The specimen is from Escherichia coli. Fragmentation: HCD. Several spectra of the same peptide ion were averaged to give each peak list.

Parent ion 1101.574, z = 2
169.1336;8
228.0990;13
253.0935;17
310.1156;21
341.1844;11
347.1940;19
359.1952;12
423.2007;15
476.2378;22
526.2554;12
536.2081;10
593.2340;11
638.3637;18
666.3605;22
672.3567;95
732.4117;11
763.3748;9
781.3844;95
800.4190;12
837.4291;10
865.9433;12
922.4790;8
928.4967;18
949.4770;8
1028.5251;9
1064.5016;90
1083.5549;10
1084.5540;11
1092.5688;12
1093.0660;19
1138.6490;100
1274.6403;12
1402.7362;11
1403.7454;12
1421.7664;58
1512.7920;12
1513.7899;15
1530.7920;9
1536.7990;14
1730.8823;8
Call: GSTLLGHDPADPLKQPVEAEK (secure, 99%)
Mods: none | Elemental formula: C96H156N26O33 | Calculated monoisotopic mass: 2201.1328 Da | Backbone bonds with an ion: 13 of 20 | Taxon: Escherichia coli | Order not shown by the fragments: G1-L4, P9-A10, P12-L13, P16-V17, A19-E20
Ions assigned: y3 at 347.1940, y4 at 476.2378, y6 at 672.3567, y7 at 800.4190, y10 at 1138.6490, y13 at 1421.7664, y14 at 1536.7990, y15^2 at 837.4291, y16 at 1730.8823, y16^2 at 865.9433, y17^2 at 922.4790, b4 at 359.1952, b7 at 666.3605, b8 at 781.3844, b10 at 949.4770, b11 at 1064.5016, b13 at 1274.6403, b14 at 1402.7362, b15 at 1530.7920, b20^2 at 1028.5251, y13-18 at 1403.7454, b3-18 at 228.0990, b4-18 at 341.1844, b8-18 at 763.3748, b15-18 at 1512.7920, a7 at 638.3637, parent-18^2 at 1092.5688, parent-17^2 at 1093.0660, internal-HD at 253.0935, internal-GHD at 310.1156, internal-LGHD at 423.2007, internal-PVEAE at 526.2554, b15-18 isotope at 1513.7899